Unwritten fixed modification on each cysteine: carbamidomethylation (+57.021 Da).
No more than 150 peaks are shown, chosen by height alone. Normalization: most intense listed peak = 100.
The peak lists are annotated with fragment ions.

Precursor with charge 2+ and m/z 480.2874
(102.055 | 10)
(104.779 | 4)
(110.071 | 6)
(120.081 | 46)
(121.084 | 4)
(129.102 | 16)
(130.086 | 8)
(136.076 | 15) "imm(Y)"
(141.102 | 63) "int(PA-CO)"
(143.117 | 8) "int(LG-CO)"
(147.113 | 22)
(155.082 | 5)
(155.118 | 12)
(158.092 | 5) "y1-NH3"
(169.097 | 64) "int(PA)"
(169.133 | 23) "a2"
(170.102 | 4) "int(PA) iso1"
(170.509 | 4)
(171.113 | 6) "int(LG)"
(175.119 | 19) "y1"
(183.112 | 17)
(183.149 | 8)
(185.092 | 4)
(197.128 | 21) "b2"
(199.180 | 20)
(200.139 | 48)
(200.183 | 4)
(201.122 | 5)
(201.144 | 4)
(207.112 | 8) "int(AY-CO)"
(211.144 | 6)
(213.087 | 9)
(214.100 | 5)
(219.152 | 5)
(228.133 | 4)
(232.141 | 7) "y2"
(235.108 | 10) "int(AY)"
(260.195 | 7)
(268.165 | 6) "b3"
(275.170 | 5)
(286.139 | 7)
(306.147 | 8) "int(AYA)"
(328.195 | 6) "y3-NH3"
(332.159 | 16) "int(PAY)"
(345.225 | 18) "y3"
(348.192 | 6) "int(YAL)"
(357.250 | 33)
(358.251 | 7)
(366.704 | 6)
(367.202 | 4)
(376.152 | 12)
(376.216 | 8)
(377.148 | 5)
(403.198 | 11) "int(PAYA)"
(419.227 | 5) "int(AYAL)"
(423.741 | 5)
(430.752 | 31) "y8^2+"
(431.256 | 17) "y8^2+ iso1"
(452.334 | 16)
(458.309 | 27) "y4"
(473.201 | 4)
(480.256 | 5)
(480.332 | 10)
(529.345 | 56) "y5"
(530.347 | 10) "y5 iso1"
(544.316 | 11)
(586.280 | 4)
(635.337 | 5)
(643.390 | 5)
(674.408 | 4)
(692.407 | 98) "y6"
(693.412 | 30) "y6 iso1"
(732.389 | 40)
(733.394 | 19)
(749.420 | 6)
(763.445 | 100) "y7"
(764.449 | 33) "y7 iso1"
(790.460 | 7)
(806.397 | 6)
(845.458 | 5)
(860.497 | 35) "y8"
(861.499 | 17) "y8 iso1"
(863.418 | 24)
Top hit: VPAYALLGR
Assignment confidence: confident, 99%
Formula: C45H74N12O11
Precursor error: +0.3 ppm
Explained intensity: 59%
Source protein: Acyl-CoA dehydrogenase-like protein (Rmet_4575, Q1LEI9)
Taxon: Cupriavidus metallidurans

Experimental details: This sample is of Cupriavidus metallidurans CH34 origin. Sample details: medium: Tris-buffered mineral salt medium with sodium gluconate. Digestion was done with trypsin. The spectra come from Orbitrap Exploris 480, and fragmentation was by HCD.